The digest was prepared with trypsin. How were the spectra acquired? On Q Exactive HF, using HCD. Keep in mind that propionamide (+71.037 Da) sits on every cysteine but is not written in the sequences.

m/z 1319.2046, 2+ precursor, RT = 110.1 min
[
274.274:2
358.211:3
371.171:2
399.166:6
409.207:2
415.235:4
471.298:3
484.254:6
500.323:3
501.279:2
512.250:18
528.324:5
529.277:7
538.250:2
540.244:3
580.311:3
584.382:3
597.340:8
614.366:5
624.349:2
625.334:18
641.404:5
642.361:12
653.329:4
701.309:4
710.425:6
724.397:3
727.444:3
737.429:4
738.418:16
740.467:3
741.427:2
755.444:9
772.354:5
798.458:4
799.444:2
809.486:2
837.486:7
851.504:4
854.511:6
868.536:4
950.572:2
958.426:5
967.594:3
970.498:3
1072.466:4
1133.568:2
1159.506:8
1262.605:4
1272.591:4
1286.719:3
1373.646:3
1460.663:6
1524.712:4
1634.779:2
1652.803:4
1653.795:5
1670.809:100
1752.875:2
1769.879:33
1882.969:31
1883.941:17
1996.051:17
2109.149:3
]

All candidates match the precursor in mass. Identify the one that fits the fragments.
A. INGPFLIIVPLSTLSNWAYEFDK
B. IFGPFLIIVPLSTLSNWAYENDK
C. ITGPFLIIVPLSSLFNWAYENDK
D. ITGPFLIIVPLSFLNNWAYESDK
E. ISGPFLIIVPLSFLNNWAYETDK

Candidate A: INGPFLIIVPLSTLSNWAYEFDK.

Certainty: very high, 98%
What each peak is: 1670.809 y14 | 1769.879 y15 | 1882.969 y16 | 625.334 b6-NH3 | 512.250 b5-NH3 | 1996.051 y17 | 738.418 b7-NH3 | 642.361 b6 | 755.444 b7 | 1159.506 y9 | 529.277 b5 | 1460.663 y12 | 1653.795 y14-NH3 | 958.426 y7 | 772.354 y6 | 614.366 a6 | 701.309 y5 | 1072.466 y8 | 1272.591 y10 | 1652.803 y14-H2O | 737.429 b7-H2O | 868.536 b8 | 415.235 internal GPFL | 851.504 b8-NH3 | 1373.646 y11 | 584.382 internal PFLII | 471.298 internal PFLI | 358.211 internal PFL | 2109.149 y18 | 967.594 b9 | 409.207 y3 | 501.279 a5 | 950.572 b9-NH3 | 624.349 b6-H2O | 538.250 y4 | 1752.875 y15-NH3